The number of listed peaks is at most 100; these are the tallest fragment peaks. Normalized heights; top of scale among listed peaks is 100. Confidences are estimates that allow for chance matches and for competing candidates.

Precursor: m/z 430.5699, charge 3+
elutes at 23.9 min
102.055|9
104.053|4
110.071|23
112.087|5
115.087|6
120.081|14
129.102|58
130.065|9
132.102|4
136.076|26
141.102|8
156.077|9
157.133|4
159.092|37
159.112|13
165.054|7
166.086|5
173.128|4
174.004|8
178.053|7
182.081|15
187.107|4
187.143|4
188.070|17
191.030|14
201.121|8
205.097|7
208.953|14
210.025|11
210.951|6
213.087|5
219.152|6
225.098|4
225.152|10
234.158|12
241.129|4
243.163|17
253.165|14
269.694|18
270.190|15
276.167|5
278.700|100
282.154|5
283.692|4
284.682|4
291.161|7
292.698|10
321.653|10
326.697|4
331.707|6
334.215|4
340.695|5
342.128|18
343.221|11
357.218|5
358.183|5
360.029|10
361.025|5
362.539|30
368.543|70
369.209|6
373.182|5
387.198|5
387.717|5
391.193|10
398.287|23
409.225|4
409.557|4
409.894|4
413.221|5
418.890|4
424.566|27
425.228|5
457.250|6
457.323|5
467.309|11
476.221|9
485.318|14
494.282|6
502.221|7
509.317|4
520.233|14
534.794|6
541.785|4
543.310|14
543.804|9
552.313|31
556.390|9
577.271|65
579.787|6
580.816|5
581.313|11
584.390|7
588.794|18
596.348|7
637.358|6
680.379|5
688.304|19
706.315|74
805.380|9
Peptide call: LRKSVETRDW
Certainty: 0.99
Error: -0.7 ppm; Intensity explained: 35%; Bonds covered: 7 of 9; From protein: Vacuolar protein sorting-associated protein 51 homolog (VPS51, Q9UID3); Location: 591-600; Species: Homo sapiens; Residues whose order the peaks leave open: L1-R2, R8-D9
Assignments: y5 = 706.315, y4 = 577.271, immonium W = 159.092, p-H2O+++ = 424.566, b3 = 398.287, y5-H2O = 688.304, b4++ = 243.163, b2 = 270.190, b2-NH3 = 253.165, b4 = 485.318, b9++ = 543.310, b4-H2O++ = 234.158, b4-H2O = 467.309, b5++ = 292.698, immonium E = 102.055, a5 = 556.390, y6 = 805.380, y3 = 476.221, b5 = 584.390, y1 = 205.097, int. ETRD = 502.221, b9-NH3++ = 534.794, a4 = 457.323, int. ETR = 387.198, int. TRD = 373.182, immonium R-NH3 = 112.087, b6++ = 357.218, b5-H2O++ = 283.692

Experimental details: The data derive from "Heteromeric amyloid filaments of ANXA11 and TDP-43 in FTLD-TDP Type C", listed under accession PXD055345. The sample originates from Homo sapiens. Recorded for this sample: material: prefrontal cortex, sarkosyl-insoluble filament extract; clinical group: FTLD-TDP type C; extract: sarkosyl-insoluble, chymotrypsin digest; fraction: 2. Digested with chymotrypsin. Spectra were recorded on Q Exactive Plus using HCD fragmentation.